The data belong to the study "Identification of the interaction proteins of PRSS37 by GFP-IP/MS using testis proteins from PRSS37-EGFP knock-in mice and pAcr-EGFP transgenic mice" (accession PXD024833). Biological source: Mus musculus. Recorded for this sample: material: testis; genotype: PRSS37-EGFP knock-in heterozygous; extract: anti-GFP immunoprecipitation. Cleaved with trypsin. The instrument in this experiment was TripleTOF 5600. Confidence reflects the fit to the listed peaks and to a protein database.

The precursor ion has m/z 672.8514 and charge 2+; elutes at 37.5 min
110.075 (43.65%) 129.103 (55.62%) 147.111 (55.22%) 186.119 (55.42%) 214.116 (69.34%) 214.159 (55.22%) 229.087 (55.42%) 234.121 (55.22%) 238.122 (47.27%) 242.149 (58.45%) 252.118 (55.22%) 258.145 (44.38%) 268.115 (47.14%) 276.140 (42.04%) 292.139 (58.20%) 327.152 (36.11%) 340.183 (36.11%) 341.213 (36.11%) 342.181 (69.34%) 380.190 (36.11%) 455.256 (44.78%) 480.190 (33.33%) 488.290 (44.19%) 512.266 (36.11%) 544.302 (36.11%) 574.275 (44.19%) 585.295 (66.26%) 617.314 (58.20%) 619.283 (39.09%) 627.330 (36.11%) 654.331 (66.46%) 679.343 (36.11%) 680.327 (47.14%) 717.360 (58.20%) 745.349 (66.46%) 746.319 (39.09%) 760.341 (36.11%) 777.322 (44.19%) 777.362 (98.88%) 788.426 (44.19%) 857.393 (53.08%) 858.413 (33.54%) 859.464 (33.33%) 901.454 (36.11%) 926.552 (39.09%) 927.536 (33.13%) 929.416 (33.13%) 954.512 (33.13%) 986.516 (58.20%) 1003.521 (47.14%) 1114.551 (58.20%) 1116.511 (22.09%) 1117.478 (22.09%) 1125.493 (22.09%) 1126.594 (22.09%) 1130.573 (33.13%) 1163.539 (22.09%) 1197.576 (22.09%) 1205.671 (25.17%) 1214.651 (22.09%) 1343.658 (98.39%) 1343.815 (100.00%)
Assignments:
147.11 → y1+
186.12 → a2+
214.12 → b2+
342.18 → b3+
455.26 → b4+
488.29 → y5+
617.31 → y6+
760.34 → y7-NH3+
777.36 → y7+
986.52 → y9-NH3+
1003.52 → y9+
1114.55 → y10-NH3+
Matches:
1) NVQLIC(cam)EGNGLK | very strong, 99%
Mods: carbamidomethylation on C6 | Chemical formula: C56H97N17O19S | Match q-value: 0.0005 | Protein match: Kinesin-associated protein 3 (Kifap3, P70188) | Observed mass: 1343.688 Da | Order not shown by the fragments: N1-V2, G8-L11